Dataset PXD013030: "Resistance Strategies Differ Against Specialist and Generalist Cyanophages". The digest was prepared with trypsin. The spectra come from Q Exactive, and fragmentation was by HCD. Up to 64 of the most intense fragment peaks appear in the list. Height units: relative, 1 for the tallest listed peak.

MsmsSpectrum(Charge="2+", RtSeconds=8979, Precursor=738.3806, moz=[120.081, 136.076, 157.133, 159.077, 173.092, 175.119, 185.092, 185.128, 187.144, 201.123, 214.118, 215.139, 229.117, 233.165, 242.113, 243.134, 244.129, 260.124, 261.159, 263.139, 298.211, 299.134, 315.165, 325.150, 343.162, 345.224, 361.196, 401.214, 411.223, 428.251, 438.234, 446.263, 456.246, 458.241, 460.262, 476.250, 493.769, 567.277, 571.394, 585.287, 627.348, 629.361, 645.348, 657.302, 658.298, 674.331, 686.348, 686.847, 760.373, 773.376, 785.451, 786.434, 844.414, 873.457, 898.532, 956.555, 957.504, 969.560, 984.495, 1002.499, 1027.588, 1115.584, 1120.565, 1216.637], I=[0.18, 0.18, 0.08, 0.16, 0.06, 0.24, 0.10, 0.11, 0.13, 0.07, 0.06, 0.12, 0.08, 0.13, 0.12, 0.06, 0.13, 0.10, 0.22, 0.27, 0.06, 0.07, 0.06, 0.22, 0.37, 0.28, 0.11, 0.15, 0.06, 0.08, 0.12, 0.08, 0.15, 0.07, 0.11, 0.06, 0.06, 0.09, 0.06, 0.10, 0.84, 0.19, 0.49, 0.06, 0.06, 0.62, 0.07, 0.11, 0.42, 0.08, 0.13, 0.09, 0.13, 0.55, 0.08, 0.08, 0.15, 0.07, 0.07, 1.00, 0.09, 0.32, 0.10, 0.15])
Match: TGTTIEIDGQVWR - likely, 65%; or TGTTIELDGQVWR - unlikely, 35%
Neutral mass: 1474.747 Da
Peak annotations, assuming the first: 159.077: b2, 175.119: y1, 187.144: internal TI-CO, 201.123: internal ID-CO, 215.139: internal TI, 229.117: internal ID, 242.113: b3-H2O, 243.134: internal IE, 260.124: b3, 343.162: b4-H2O, 361.196: y2, 456.246: b5-H2O, 460.262: y3, 585.287: b6-H2O, 645.348: y5, 760.373: y6, 873.457: y7, 984.495: y8-H2O, 1002.499: y8, 1216.637: y10